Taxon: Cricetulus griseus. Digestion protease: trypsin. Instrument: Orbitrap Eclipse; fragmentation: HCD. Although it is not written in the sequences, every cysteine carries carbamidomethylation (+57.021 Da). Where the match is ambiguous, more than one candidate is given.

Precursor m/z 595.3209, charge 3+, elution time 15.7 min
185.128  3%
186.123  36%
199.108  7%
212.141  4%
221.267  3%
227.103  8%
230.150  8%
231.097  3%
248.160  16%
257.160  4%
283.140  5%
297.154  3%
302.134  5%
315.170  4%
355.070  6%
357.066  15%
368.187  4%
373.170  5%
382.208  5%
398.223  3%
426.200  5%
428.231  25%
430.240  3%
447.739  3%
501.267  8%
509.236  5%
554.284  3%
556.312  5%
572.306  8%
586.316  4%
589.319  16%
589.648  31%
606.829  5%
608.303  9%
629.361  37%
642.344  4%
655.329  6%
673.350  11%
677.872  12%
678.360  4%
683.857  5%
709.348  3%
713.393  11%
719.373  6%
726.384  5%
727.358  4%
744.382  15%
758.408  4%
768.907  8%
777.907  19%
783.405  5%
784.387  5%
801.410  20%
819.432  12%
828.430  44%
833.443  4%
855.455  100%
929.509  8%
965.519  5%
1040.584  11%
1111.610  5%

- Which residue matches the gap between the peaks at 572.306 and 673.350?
  The interval measures 101.044 and matches threonine (T), residue mass 101.048.

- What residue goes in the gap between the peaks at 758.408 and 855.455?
  The gap is 97.047, which matches proline (P), residue mass 97.053.

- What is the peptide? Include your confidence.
  KTEAAATAGKPEPNAVTK [high]

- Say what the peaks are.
  int GK at 186.123; int PE-CO at 199.108; b2-H2O at 212.141; int PE at 227.103; b2 at 230.150; int TE at 231.097; y2 at 248.160; int AGK at 257.160; int PNA at 283.140; int TEA at 302.134; int TEAA at 373.170; int PNAV at 382.208; y8^2+ at 428.231; b5 at 501.267; int PEPNA at 509.236; b6-H2O at 554.284; y11^2+ at 556.312; b6 at 572.306; p-H2O^3+ at 589.319; p-NH3^3+ at 589.648; y12^2+ at 606.829; int PEPNAV at 608.303; y6 at 629.361; y13^2+ at 642.344; b7-H2O at 655.329; b7 at 673.350; y14^2+ at 677.872; b14^2+ at 683.857; y15^2+ at 713.393; b15^2+ at 719.373; b8-H2O at 726.384; b8-NH3 at 727.358; b8 at 744.382; y7 at 758.408; b16^2+ at 768.907; y16^2+ at 777.907; b9-H2O at 783.405; b9-NH3 at 784.387; b9 at 801.410; b17^2+ at 819.432; y17^2+ at 828.430; y8 at 855.455; b10 at 929.509; y10 at 1040.584; y11 at 1111.610

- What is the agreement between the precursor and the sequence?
  Calculation gives m/z 595.3231, hence an error of -3.8 ppm.

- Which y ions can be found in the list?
  y2, y6, y7, y8, y10, y11, y12, y13, y14, y15, y16 and y17.

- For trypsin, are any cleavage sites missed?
  1 skipped, after K1.

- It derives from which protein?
  Microtubule-associated protein (I79_011286, G3HKQ7), residues 1099 to 1116 (shared; other genes: 2).